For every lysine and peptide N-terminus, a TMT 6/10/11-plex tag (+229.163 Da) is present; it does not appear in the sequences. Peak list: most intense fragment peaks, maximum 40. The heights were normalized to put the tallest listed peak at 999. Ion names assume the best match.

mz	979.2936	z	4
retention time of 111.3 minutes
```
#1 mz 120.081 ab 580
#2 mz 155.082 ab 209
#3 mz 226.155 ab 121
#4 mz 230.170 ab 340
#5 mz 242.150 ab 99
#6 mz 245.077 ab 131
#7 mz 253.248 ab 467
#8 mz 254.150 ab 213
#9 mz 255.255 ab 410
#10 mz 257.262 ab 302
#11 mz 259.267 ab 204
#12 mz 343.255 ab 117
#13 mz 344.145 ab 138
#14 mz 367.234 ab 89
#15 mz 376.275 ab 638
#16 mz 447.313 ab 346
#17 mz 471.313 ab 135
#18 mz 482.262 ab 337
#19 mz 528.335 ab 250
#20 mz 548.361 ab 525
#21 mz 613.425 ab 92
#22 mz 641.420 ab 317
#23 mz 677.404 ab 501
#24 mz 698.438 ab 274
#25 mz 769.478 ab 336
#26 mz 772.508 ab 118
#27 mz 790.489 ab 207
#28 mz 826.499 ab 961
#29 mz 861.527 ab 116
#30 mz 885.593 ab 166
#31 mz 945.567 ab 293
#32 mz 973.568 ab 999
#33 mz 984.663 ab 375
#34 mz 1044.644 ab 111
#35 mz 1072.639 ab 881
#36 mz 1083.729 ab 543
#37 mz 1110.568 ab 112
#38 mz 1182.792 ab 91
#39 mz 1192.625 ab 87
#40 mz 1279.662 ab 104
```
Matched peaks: 376.275 = y1 | 447.313 = y2 | 548.361 = y3 | 677.404 = y4 | 790.489 = y5 | 861.527 = y6 | 1192.625 = y9 | 1279.662 = y10 | 343.255 = b1 | 471.313 = b2 | 528.335 = b3 | 641.420 = b4 | 698.438 = b5 | 769.478 = b6 | 826.499 = b7 | 973.568 = b8 | 1072.639 = b9 | 613.425 = a4 | 945.567 = a8 | 1044.644 = a9 | 155.082 = internal-PG | 242.150 = internal-IQ | 245.077 = internal-DE | 254.150 = internal-VPG | 344.145 = internal-DEV | 367.234 = internal-PGVL | 482.262 = internal-PGVLD | 120.081 = imm. F | 230.170 = tag ion
Candidates:
- IQGIGAGFVPGVLDTGLIDEVIQISSDEAIETAK, confident, 99%
Formula: C169[13C]8H291N39[15N]2O57
Calculated monoisotopic mass: 3913.1342 Da
Error: +2.8 ppm
Backbone bonds with an ion: 17 of 33
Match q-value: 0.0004
Species: Pisum sativum
Measured neutral mass: 3913.145 Da

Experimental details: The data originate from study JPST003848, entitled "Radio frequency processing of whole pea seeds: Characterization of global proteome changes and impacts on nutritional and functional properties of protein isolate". Organism of origin: Lathyrus oleraceus subsp. oleraceus. Conditions of this sample: material: seed protein isolate. Enzymatic digestion was performed using trypsin. MS instrument: Q Exactive.